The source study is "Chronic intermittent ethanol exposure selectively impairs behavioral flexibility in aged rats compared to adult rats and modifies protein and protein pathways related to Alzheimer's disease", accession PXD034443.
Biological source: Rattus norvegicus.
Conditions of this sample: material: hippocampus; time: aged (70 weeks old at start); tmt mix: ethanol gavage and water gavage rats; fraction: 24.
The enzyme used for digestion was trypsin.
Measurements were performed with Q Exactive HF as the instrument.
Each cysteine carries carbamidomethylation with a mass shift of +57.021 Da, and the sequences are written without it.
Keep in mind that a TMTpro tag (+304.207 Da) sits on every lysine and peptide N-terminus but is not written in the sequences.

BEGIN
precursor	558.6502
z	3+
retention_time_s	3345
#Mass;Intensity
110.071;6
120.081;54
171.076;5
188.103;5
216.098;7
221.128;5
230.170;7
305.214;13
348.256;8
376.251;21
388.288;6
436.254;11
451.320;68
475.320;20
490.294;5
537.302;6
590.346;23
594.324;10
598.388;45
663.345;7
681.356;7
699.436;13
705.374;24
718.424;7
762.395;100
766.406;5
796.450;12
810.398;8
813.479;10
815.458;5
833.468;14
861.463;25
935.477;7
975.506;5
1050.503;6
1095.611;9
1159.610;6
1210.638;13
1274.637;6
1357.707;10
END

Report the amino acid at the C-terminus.
K (lysine).

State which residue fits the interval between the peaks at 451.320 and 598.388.
Subtraction gives 147.068, which matches the residue mass of phenylalanine (F) (147.068).

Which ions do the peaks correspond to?
451.320 (y(1)), 598.388 (y(2)), 699.436 (y(3)), 813.479 (y(4)), 376.251 (b(1)), 475.320 (b(2)), 590.346 (b(3)), 705.374 (b(4)), 762.395 (b(5)), 861.463 (b(6)), 975.506 (b(7)), 796.450 (y(4)-17), 348.256 (a(1)), 833.468 (a(6)), 188.103 (int NT-28), 216.098 (int NT), 120.081 (immonium F), 305.214 (intact tag)

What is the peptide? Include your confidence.
- AVDDGVNTFK | 99%